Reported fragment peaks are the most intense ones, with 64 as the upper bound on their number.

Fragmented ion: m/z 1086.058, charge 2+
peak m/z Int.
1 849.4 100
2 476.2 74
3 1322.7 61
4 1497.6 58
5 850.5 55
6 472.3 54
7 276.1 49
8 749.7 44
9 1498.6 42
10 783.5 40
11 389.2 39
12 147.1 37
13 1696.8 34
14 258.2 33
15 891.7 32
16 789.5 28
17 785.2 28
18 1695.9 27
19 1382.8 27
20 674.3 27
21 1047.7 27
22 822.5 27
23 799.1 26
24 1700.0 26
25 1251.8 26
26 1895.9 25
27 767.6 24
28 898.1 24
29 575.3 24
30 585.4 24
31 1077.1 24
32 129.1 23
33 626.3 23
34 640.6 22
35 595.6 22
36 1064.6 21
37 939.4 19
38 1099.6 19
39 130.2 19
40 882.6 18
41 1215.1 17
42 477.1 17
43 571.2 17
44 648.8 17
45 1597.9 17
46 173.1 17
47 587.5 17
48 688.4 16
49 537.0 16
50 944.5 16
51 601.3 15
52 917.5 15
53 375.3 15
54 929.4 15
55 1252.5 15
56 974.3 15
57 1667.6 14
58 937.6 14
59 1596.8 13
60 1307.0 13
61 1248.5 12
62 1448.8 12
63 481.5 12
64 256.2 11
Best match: VRTDITYPTGFMDVVSIEK
P(correct): 0.99
Backbone bonds with an ion: 13 of 18
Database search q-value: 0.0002
Taxon: Danio rerio
Measured neutral mass: 2170.101 Da
Fragment assignments:
y1-18 129.1
y1 147.1
b2 256.2
y2-18 258.2
y2 276.1
y3 389.2
b4 472.3
y4 476.2
y4 isotope 477.1
y5 575.3
b5 585.4
y6 674.3
b13^2 749.7
y7 789.5
b14^2 799.1
b7 849.4
b7 isotope 850.5
b8-17 929.4
b9 1047.7
p-18^2 1077.1
b11 1251.8
y12 1322.7
b12 1382.8
b13 1497.6
b13 isotope 1498.6
b14 1596.8
b15 1695.9
b15 isotope 1696.8
y15 1700.0
b17 1895.9

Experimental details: The sample was obtained from Danio rerio. Embryos dissociated with collagenase I; exosomes isolated from supernatant by ultracentrifugation; GFP-trap enrichment; nanoLC C18 100 min gradient on Orbitrap Fusion, HCD with ion trap MS2. Sample details: material: extracellular vesicles. Proteolysis was carried out with trypsin. Instrument: LTQ Orbitrap; fragmentation: HCD. Expect fragment mass errors of up to 0.5 m/z.